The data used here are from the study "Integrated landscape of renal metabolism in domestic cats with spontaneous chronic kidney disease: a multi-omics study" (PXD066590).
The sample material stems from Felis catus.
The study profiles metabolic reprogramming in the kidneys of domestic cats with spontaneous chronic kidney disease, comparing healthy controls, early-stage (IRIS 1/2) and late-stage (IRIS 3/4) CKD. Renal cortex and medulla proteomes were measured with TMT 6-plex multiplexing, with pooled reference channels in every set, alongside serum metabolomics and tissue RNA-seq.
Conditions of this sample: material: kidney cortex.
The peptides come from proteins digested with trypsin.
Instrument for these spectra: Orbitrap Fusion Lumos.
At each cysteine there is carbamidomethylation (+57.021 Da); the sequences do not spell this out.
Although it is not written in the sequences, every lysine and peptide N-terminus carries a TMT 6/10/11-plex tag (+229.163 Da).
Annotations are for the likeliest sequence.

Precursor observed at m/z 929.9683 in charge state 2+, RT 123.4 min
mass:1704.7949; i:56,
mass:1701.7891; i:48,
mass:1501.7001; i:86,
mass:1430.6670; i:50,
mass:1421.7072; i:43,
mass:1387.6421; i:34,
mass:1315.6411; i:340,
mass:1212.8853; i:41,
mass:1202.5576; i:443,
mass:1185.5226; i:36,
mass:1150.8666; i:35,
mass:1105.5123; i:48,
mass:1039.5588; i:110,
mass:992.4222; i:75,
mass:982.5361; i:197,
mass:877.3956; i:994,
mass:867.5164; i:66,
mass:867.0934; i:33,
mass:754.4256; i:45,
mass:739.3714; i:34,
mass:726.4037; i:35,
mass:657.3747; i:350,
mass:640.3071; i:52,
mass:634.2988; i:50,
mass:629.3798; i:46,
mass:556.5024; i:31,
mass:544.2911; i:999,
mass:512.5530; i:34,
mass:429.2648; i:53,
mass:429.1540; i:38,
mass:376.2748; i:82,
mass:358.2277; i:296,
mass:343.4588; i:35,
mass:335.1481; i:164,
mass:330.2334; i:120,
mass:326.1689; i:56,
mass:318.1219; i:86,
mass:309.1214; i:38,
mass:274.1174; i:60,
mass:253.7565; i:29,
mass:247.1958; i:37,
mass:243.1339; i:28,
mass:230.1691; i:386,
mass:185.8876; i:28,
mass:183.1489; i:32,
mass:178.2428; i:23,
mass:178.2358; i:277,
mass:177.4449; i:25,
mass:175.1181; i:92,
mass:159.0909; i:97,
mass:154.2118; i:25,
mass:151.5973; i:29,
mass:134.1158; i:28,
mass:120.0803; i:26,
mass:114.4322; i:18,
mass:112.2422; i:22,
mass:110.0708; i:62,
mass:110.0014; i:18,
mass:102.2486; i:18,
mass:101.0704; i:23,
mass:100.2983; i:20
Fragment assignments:
ion	m/z
y1	175.12
y2	335.15
y5	634.30
y7	877.40
y8	992.42
y9	1105.51
y10	1202.56
y11	1315.64
y12	1430.67
y13	1501.70
b1	358.23
b2	429.26
b3	544.29
b4	657.37
b5	754.43
b6	867.52
b7	982.54
b8	1039.56
y2-NH3	318.12
y10-NH3	1185.52
a1	330.23
a4	629.38
int(DIP)	326.17
int(PIN[Deamidated]GWA)	640.31
immonium Q	101.07
immonium W	159.09
intact tag	230.17
Proposed sequence: QADIPIN[Deamidated]GWAVECR
Confidence: 99%
Monoisotopic mass: 1857.9246 Da; Precursor error: -1.4 ppm; Share of listed intensity explained: 79%; Cleavages seen: 11 of 13; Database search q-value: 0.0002; Measured neutral mass: 1857.922 Da; Order not shown by the fragments: A10-E12